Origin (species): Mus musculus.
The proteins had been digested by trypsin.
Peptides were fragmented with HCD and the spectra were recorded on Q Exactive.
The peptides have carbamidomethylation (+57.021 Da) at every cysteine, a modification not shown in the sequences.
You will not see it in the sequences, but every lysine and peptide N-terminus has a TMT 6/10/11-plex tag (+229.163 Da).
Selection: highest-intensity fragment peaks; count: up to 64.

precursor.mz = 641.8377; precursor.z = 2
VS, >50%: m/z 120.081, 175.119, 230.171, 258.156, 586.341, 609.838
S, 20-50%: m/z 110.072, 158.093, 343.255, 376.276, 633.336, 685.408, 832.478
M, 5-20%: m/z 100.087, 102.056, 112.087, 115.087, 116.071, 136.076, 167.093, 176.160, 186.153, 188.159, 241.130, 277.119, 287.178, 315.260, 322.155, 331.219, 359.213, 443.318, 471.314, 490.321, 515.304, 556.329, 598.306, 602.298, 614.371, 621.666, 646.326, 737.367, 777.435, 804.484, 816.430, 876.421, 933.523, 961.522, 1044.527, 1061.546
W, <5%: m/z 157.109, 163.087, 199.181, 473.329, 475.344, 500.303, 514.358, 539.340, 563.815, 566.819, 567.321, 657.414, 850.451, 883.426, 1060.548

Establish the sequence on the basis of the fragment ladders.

Precursor m/z = 641.8377, charge = 2+, neutral mass = 1281.661 Da.

With a proton (1.007) as the starting point, the b ladder from the N-terminus reads:
b1 343.255: +342.248 = L/I with the terminal +229.16
b2 471.314: +128.059 = Q
b3 586.341: +115.027 = D
b4 685.408: +99.067 = V
b5 832.478: +147.070 = F
b6 961.522: +129.044 = E
Gap between the last b ion and the whole peptide (MH+, less water): 303.14 = possibly M(+15.99) + R (order not shown)

These steps get as far as LQDVFE[303.14 Da], leaving the gaps open. Leu and Ile weigh the same, so both are written L.

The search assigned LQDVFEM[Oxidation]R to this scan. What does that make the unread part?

303.14 Da is M[Oxidation]R, whose residues add up to 303.137.
Peptide mass: 1281.659 Da (calculated).

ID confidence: 99%
Fragment matches:
m/z 230.171: whole tag
m/z 586.341: b3
m/z 609.838: parent-CH4SO(2+)
m/z 258.156: y2-CH4SO
m/z 120.081: F immonium
m/z 175.119: y1
m/z 633.336: y5-CH4SO
m/z 685.408: b4
m/z 343.255: b1
m/z 832.478: b5
m/z 158.093: y1-NH3
m/z 961.522: b6
m/z 112.087: R-NH3 immonium
m/z 315.260: a1
m/z 471.314: b2
m/z 102.056: E immonium
m/z 804.484: a5
m/z 322.155: y2
m/z 876.421: y7-CH4SO
m/z 443.318: a2
m/z 933.523: a6
m/z 657.414: a4
m/z 157.109: y1-H2O